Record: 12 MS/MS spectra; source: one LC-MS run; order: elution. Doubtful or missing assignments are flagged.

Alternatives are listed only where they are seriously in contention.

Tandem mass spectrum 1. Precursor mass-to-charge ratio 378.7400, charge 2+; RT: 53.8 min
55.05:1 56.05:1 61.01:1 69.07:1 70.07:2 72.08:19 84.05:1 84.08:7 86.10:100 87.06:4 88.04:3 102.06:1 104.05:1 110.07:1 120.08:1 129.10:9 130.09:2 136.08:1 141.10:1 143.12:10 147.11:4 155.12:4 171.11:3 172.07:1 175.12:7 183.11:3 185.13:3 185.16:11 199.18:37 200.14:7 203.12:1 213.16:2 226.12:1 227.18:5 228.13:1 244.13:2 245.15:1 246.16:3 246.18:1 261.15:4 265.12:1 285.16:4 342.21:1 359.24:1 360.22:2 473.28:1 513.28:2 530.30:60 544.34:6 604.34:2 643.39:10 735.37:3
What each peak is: 175.12 y1, 246.16 y2, 359.24 y3, 473.28 y4, 530.30 y5, 643.39 y6, 227.18 b2, 342.21 y3-NH3, 513.28 y5-NH3, 199.18 a2, 143.12 internal-IG-CO, 171.11 internal-IG, 172.07 internal-GN, 185.13 internal-LA, 200.14 internal-NL-CO, 228.13 internal-NL, 285.16 internal-IGN, 86.10 L/I immonium, 87.06 N immonium
Ranking:
1. LIGNLAR [99%]
Calculated monoisotopic mass: 755.4654 Da
Precursor mass error: +0.1 ppm
Intensity explained: 71%

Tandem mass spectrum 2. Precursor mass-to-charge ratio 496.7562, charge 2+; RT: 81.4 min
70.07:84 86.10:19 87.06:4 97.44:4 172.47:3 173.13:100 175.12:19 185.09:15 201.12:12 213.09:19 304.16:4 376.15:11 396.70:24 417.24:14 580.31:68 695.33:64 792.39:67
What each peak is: 175.12 y1, 304.16 y2, 417.24 y3, 580.31 y4, 695.33 y5, 792.39 y6, 396.70 y6 2+, 201.12 b2, 173.13 a2, 185.09 internal-PD-CO, 213.09 internal-PD, 376.15 internal-PDY, 70.07 P immonium, 86.10 L/I immonium
Ranking:
1. SLPDYLER [99%]
Calculated monoisotopic mass: 991.4975 Da
Precursor mass error: +0.4 ppm
Intensity explained: 98%

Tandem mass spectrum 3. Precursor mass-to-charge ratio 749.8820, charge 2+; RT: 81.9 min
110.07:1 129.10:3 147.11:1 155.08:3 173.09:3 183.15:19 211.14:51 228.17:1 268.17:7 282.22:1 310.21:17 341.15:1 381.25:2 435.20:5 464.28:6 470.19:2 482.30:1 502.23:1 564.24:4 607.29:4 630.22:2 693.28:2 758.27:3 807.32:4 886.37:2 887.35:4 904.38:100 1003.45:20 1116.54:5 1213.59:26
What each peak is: 147.11 y1, 435.20 y3, 564.24 y4, 693.28 y5, 807.32 y6, 904.38 y7, 1003.45 y8, 502.23 y8 2+, 1116.54 y9, 1213.59 y10, 607.29 y10 2+, 173.09 b2, 129.10 y1-H2O, 886.37 y7-H2O, 887.35 y7-NH3, 155.08 b2-H2O, 268.17 b3-H2O, 183.15 internal-IP-CO, 211.14 internal-IP, 310.21 internal-PLV, 341.15 internal-PNE, 470.19 internal-PNEE, 630.22 internal-PNEEC(cam)
Ranking:
1. ATIPLVPNEEC(cam)QK [99%]
Calculated monoisotopic mass: 1497.7497 Da
Precursor mass error: -0.2 ppm
Intensity explained: 95%

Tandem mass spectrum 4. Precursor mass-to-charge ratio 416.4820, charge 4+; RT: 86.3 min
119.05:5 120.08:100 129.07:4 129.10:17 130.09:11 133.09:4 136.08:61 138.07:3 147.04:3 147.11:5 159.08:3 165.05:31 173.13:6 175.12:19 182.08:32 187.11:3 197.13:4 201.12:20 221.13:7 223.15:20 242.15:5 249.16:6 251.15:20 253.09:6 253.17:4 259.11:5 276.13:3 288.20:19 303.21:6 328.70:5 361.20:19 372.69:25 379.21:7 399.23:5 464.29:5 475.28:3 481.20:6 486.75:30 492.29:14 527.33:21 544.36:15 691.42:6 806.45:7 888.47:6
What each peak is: 147.11 y1, 303.21 y2, 544.36 y4, 691.42 y5, 806.45 y6, 251.15 b2, 379.21 b3, 492.29 b4, 372.69 b6 2+, 486.75 b8 2+, 129.10 y1-H2O, 130.09 y1-NH3, 527.33 y4-NH3, 361.20 b3-H2O, 223.15 a2, 464.29 a4, 242.15 internal-IQ, 253.09 internal-HD, 276.13 internal-FQ, 481.20 internal-HDLD, 120.08 F immonium
Ranking:
1. HIQLHDLDFQIRK [99%]
Calculated monoisotopic mass: 1661.9002 Da
Precursor mass error: -0.8 ppm
Intensity explained: 57%

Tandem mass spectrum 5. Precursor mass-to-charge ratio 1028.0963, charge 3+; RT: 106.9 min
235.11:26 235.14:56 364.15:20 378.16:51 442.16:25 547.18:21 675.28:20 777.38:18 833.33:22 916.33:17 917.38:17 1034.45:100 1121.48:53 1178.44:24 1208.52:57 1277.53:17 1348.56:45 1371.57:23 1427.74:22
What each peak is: 777.38 y7, 1034.45 y9, 1121.48 y10, 1208.52 y11, 1371.57 y12, 378.16 b3, 833.33 b6, 1178.44 b9, 1277.53 b10, 1348.56 b11, 235.14 a2, 235.11 internal-AY, 364.15 internal-YAE, 442.16 internal-YDY, 547.18 internal-PC(cam)SSD
Ranking:
1. VYDYYETDEVAYAEYSSPC(cam)SSDKQNV [90%]
Calculated monoisotopic mass: 3081.2710 Da
Precursor mass error: -1.3 ppm
Intensity explained: 88%

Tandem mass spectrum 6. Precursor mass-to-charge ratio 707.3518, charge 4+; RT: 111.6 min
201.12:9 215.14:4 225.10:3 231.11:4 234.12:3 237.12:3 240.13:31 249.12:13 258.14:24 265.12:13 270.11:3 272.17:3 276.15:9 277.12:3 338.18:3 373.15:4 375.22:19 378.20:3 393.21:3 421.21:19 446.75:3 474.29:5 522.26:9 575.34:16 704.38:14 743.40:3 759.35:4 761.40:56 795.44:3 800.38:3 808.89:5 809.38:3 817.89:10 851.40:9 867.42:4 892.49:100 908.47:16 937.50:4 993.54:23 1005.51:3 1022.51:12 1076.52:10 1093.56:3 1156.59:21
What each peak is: 276.15 y2, 375.22 y3, 474.29 y4, 575.34 y5, 704.38 y6, 761.40 y7, 908.47 y8, 1022.51 y9, 1093.56 y10, 277.12 b2, 817.89 b14 2+, 867.42 b15 2+, 258.14 y2-H2O, 743.40 y7-H2O, 1076.52 y10-NH3, 373.15 b3-H2O, 759.35 b13-H2O 2+, 808.89 b14-H2O 2+, 809.38 b14-NH3 2+, 249.12 a2, 201.12 internal-VT
Ranking:
1. EFNSDKEGHKYVTVVANFGETVVEK [90%]
Calculated monoisotopic mass: 2825.3872 Da
Precursor mass error: -3.2 ppm
Intensity explained: 47%

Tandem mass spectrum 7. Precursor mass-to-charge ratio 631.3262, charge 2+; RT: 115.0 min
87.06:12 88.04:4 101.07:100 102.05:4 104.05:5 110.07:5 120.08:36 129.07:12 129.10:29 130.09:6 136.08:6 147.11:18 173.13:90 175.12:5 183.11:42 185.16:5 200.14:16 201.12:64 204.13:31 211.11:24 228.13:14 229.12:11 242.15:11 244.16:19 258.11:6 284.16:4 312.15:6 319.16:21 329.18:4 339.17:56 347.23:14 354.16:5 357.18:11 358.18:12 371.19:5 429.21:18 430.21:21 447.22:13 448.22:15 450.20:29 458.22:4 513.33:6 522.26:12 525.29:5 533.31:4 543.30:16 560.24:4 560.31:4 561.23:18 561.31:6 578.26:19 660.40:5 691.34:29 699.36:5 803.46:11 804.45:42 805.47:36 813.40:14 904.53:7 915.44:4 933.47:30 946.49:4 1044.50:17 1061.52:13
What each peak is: 147.11 y1, 204.13 y2, 319.16 y3, 450.20 y4, 578.26 y5, 691.34 y6, 933.47 y8, 1061.52 y9, 201.12 b2, 329.18 b3, 458.22 b4, 129.10 y1-H2O, 130.09 y1-NH3, 560.24 y5-H2O, 561.23 y5-NH3, 1044.50 y9-NH3, 522.26 y9-H2O 2+, 183.11 b2-H2O, 312.15 b3-NH3, 173.13 a2, 242.15 internal-LQ, 258.11 internal-QE, 371.19 internal-LQE, 88.04 D immonium, 101.07 Q immonium, 102.05 E immonium, 104.05 M immonium
Ranking:
1. SLQELLQMDGK [99%]
Calculated monoisotopic mass: 1260.6384 Da
Precursor mass error: -0.4 ppm
Intensity explained: 55%

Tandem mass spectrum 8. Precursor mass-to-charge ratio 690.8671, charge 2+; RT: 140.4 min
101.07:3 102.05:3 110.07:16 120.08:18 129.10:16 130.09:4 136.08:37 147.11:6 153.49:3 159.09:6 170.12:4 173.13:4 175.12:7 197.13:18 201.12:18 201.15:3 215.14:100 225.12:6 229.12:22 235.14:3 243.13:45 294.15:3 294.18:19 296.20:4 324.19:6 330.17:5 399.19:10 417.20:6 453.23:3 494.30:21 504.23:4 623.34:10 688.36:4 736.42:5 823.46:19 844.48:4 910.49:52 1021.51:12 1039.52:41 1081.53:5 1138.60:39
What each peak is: 147.11 y1, 294.18 y2, 494.30 y4, 623.34 y5, 736.42 y6, 823.46 y7, 910.49 y8, 1039.52 y9, 1138.60 y10, 243.13 b2, 129.10 y1-H2O, 130.09 y1-NH3, 1021.51 y9-H2O, 225.12 b2-H2O, 324.19 b3-H2O, 453.23 b4-H2O, 102.05 a1, 215.14 a2, 173.13 internal-SL-CO, 201.12 internal-SL, 229.12 internal-VE, 330.17 internal-SLE, 417.20 internal-ESSL, 120.08 F immonium
Ranking:
1. EIVESSLESIFK [99%]
Calculated monoisotopic mass: 1379.7184 Da
Precursor mass error: +0.9 ppm
Intensity explained: 78%
From protein: Glideosome-associated connector (PBANKA_1137800, A0A509APX7)

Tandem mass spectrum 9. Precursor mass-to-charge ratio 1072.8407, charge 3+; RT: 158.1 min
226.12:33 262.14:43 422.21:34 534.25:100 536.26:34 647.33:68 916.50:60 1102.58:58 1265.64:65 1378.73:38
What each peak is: 262.14 y2, 534.25 y5, 647.33 y6, 916.50 y9, 1102.58 y10, 1265.64 y11, 1378.73 y12, 422.21 b4, 536.26 b5
Ranking:
1. NVAHNSLM(ox)AMAEETGEHLYWGLVLGSQDK [45%]
2. NVAHNSLMAM(ox)AEETGEHLYWGLVLGSQDK [40%]

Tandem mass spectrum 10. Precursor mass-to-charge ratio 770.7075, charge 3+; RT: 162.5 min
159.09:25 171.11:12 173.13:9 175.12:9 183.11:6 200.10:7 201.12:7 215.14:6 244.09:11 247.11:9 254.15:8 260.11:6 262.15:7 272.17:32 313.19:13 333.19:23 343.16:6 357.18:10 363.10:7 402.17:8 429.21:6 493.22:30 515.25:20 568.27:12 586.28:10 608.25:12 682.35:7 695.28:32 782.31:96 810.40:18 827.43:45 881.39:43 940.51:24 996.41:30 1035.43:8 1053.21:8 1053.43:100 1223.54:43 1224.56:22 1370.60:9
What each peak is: 333.19 y2, 493.22 y3, 247.11 y3 2+, 608.25 y4, 695.28 y5, 782.31 y6, 881.39 y7, 996.41 y8, 1053.43 y9, 1223.54 y11, 1370.60 y12, 201.12 b2, 515.25 b5, 827.43 b8, 940.51 b9, 1035.43 y9-H2O, 183.11 b2-H2O, 254.15 b3-H2O, 682.35 b7-NH3, 810.40 b8-NH3, 173.13 a2, 171.11 internal-GL, 200.10 internal-AQ, 244.09 internal-NE, 313.19 internal-LAQ, 343.16 internal-GLGD, 357.18 internal-NEL, 363.10 internal-SDC(cam), 159.09 W immonium
Ranking:
1. ISANELAQLFGLGDVSSDC(cam)WK [98%]
Calculated monoisotopic mass: 2309.0998 Da
Precursor mass error: +0.4 ppm
Intensity explained: 84%
From protein: Calcium-dependent protein kinase 4 (CDPK4, P62345)

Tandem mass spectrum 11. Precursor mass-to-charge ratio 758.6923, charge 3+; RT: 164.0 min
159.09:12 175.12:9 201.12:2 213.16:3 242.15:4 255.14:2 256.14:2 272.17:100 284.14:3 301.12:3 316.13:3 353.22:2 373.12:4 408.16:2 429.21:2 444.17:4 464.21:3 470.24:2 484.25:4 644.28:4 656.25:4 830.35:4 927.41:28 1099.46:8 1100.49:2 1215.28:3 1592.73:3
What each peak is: 175.12 y1, 272.17 y2, 484.25 y4, 644.28 y5, 830.35 y6, 927.41 y7, 464.21 y7 2+, 1099.46 y9, 255.14 y2-NH3, 201.12 internal-SL, 242.15 internal-LQ, 256.14 internal-PW-CO, 284.14 internal-PW, 316.13 internal-WE, 373.12 internal-C(cam)PD, 429.21 internal-WEL, 444.17 internal-PWC(cam), 656.25 internal-PWC(cam)PD, 159.09 W immonium
Ranking:
1. ASLSFWELLQGDPWC(cam)PDPR [90%]
Calculated monoisotopic mass: 2273.0575 Da
Precursor mass error: -1.1 ppm
Intensity explained: 91%

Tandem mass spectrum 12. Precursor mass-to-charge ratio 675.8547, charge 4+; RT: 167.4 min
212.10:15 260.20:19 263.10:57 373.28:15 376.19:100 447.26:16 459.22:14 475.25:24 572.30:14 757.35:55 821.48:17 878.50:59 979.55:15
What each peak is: 260.20 y2, 373.28 y3, 821.48 y7, 878.50 y8, 979.55 y9, 263.10 b2, 376.19 b3, 475.25 b4, 572.30 b5, 447.26 a4, 212.10 internal-PN
Ranking:
1. FDLVPVPPNLYGDFFTGDAYVILK [90%]
Calculated monoisotopic mass: 2699.3887 Da
Precursor mass error: +0.4 ppm
Intensity explained: 84%
From protein: Gelsolin (GSN, Q3SX14)

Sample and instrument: Enzyme used for proteolysis: trypsin. Acquisition instrument: Q Exactive Plus.